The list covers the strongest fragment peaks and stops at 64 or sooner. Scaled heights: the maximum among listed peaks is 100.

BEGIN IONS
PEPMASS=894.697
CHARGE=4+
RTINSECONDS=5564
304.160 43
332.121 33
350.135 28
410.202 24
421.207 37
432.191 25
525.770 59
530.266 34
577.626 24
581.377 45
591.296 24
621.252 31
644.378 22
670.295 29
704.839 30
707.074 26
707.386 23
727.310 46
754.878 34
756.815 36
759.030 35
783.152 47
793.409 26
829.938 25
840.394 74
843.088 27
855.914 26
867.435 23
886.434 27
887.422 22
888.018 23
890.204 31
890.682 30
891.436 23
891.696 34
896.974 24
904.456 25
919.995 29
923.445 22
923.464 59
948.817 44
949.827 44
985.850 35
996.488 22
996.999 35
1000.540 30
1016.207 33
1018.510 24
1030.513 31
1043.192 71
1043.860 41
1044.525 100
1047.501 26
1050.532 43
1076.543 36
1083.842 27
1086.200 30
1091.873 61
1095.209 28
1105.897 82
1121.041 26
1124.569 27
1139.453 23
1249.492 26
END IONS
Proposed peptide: DFSVGDIMLIKDHLNFPNLAGNNPLIGHNDER 90%
Mods: none
Molecular formula: C157H243N45O49S
Theoretical neutral mass: 3574.7627 Da
From protein: Purine nucleoside phosphorylase (XAT740_LOCUS20147, A0A814RNK1)
Protein positions: 770-801
Precursor neutral mass: 3574.759 Da
Annotation:
304.160: y2
332.121: b3-18
350.135: b3
525.770: y9^2
577.626: y16^3
621.252: b6
670.295: y5
727.310: y6
840.394: y7
890.204: precursor-18^4
923.464: b16^2
985.850: y26^3
996.488: y18^2
1043.192: y28^3
1044.525: y19-17^2
1050.532: y9
1076.543: b19-18^2

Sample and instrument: Species sampled: Adineta vaga. Experimental condition: material: whole animal soluble protein extract. The enzyme used for digestion was trypsin. Measured on timsTOF Pro.